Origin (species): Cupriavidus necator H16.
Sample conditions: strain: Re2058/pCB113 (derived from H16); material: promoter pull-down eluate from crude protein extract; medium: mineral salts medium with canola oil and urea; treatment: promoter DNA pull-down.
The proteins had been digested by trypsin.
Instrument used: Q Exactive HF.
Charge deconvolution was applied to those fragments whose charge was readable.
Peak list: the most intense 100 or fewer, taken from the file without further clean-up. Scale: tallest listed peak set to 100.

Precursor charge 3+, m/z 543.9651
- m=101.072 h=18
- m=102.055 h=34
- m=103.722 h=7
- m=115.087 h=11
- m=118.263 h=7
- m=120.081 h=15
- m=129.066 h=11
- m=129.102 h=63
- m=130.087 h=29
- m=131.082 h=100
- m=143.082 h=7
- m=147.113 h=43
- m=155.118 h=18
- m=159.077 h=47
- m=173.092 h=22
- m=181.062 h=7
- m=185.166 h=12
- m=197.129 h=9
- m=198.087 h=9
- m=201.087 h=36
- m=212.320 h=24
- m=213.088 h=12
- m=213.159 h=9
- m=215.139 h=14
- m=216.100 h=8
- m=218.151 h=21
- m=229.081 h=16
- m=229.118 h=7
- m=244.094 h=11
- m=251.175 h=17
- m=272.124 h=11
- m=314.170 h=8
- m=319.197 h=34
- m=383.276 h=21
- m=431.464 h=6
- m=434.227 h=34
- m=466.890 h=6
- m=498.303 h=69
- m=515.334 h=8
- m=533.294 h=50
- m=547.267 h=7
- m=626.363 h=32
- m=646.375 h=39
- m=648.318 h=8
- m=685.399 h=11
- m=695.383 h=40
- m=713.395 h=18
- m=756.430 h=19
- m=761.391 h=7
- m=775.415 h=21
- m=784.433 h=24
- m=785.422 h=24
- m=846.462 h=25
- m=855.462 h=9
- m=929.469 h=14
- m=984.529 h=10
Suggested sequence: RLIDQSAAEIVDTAK - almost certain
Modified residues: none; Theoretical neutral mass: 1628.8733 Da; Precursor mass error: +0.1 ppm; Explained intensity: 78%; Bond coverage: 12 of 14; Taxon: Cupriavidus necator; Peptide ends: one end was not made by the enzyme; Residues the ladder does not order: R1-I3
Assignments: [(147.113, "y1+ +K"), (218.151, "y2+ +A"), (319.197, "y3+ +T"), (434.227, "y4+ +D"), (533.294, "y5+ +V"), (646.375, "y6+ +I"), (775.415, "y7+ +E"), (846.462, "y8+ +A"), (383.276, "b3+ +RLI"), (498.303, "b4+ +D"), (626.363, "b5+ +Q"), (713.395, "b6+ +S"), (784.433, "b7+ +A"), (855.462, "b8+ +A"), (129.102, "y1-H2O+"), (130.087, "y1-NH3+"), (695.383, "b6-H2O+"), (685.399, "a6+"), (115.087, "internal AA-CO"), (131.082, "internal SA-CO"), (143.082, "internal AA"), (159.077, "internal SA"), (173.092, "internal TA"), (185.166, "internal IV-CO"), (198.087, "internal QS-H2O"), (201.087, "internal AE"), (213.159, "internal IV"), (216.100, "internal QS"), (229.118, "internal ID"), (244.094, "internal DQ"), (272.124, "internal AAE"), (314.170, "internal AEI"), (101.072, "immonium Q"), (102.055, "immonium E")]